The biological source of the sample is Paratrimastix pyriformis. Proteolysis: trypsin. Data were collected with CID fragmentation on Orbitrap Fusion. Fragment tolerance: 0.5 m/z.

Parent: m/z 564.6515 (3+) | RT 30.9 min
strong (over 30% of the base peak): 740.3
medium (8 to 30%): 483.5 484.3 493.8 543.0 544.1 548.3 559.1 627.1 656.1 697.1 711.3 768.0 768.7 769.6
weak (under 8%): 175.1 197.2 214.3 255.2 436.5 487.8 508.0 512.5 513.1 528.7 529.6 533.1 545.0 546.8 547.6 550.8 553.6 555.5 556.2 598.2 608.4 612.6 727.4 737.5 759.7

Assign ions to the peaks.
740.3 (y12(2+)), 711.3 (b12(2+)), 483.5 (y7(2+)), 543.0 (b8(2+)), 627.1 (b10(2+)), 548.3 (y8(2+)), 493.8 (y12(3+)), 656.1 (y10(2+)), 559.1 (p-H2O(3+)), 197.2 (b2-NH3), 608.4 (y6), 255.2 (y2-NH3), 214.3 (b2), 759.7 (b13(2+)), 727.4 (b7), 612.6 (y9(2+)), 175.1 (y1)

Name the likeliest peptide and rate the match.
GRPASEEK[TMT6plex]PAPAPR, probability 0.99

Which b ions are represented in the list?
b2, b7, b8, b10, b12 and b13.

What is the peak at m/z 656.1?
At m/z 656.1 the ion is y10(2+), which denotes the last 10 residues (SEEKPAPAPR), charge 2+.

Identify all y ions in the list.
y1, y6, y7, y8, y9, y10 and y12.

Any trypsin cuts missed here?
Zero missed sites.